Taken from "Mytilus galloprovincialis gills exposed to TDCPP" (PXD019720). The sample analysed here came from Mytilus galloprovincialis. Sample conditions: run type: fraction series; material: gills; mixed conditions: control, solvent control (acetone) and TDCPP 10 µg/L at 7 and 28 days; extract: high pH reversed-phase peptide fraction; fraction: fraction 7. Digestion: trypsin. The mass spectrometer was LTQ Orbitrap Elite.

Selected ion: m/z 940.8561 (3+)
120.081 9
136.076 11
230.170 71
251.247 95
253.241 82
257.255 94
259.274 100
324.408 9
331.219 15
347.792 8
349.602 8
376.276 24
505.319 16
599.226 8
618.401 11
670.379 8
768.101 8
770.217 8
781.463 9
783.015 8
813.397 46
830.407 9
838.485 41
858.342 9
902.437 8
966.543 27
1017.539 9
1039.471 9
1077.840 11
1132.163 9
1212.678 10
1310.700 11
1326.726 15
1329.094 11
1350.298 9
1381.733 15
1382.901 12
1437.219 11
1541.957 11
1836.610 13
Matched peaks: 120.081 immonium F; 136.076 immonium Y; 230.170 intact tag; 331.219 b1; 376.276 y1; 505.319 y2; 618.401 y3; 781.463 y4; 813.397 b5; 838.485 y5; 966.543 y6; 1212.678 y8; 1326.726 y9
Sequence: (tmt)-TFGYDK(tmt)PNINFVQGYIEK(tmt)
Confidence: 0.99
Not ruled out: none
Formula: C124[13C]12H205N26[15N]3O35
Monoisotopic mass: 2819.5467 Da
Error: -0.1 ppm
Matched intensity: 34%
Bond coverage: 10 of 17
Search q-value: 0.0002
Protein: Arsenite methyltransferase (MGAL_10B025177, A0A8B6F131)
Order taken from the database: F2-D5, K6-I9, F11-V12